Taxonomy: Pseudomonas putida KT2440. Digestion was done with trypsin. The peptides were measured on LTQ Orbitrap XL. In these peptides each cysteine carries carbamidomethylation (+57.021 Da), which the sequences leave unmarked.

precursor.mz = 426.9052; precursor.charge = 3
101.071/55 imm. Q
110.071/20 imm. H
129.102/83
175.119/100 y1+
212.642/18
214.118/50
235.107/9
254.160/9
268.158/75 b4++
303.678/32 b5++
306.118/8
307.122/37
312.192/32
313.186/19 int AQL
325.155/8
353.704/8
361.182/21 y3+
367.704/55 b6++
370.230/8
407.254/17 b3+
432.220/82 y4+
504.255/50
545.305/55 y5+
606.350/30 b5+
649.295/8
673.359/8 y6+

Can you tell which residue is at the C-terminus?
R, that is, arginine.

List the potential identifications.
LRHQAQLAADR
Estimated probability: 0.99

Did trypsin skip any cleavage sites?
The peptide has 1, after R2.